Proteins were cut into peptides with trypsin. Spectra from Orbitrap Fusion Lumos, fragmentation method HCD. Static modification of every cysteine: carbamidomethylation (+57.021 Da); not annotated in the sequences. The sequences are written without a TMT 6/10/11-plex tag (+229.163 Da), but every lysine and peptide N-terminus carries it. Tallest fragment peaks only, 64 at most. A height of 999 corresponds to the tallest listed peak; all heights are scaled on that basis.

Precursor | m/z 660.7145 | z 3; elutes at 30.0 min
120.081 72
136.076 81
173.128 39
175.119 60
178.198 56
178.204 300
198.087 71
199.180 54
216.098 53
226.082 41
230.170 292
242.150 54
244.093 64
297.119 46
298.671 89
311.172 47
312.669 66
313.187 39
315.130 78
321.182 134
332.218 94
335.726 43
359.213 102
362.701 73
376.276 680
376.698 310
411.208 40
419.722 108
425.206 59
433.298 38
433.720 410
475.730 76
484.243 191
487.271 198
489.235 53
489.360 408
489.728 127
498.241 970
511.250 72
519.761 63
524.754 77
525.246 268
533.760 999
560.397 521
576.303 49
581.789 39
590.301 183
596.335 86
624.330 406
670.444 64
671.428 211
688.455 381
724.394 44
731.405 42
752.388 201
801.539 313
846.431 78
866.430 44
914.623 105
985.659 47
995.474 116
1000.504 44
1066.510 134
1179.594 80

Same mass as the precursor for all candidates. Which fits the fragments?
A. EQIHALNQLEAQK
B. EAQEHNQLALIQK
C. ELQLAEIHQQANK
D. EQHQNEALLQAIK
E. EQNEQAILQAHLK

Selected: D, EQHQNEALLQAIK. For the b and y ions, the match counts are 3 for A, 8 for B, 2 for C, 21 for D and 4 for E.

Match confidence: 0.99
Peak labels: 376.28 [y_1], 489.36 [y_2], 560.40 [y_3], 688.46 [y_4], 801.54 [y_5], 914.62 [y_6], 985.66 [y_7], 359.21 [b_1], 487.27 [b_2], 624.33 [b_3], 312.67 [b_3++], 752.39 [b_4], 376.70 [b_4++], 866.43 [b_5], 433.72 [b_5++], 995.47 [b_6], 498.24 [b_6++], 1066.51 [b_7], 533.76 [b_7++], 1179.59 [b_8], 590.30 [b_8++], 670.44 [y_4-H2O], 671.43 [y_4-NH3], 425.21 [b_5-NH3++], 489.24 [b_6-H2O++], 489.73 [b_6-NH3++], 524.75 [b_7-H2O++], 525.25 [b_7-NH3++], 581.79 [b_8-NH3++], 596.34 [a_3], 724.39 [a_4], 216.10 [int NE-CO], 226.08 [int NE-H2O], 242.15 [int LQ], 244.09 [int NE], 297.12 [int NEA-H2O], 313.19 [int LQA], 315.13 [int NEA], 230.17 [intact tag]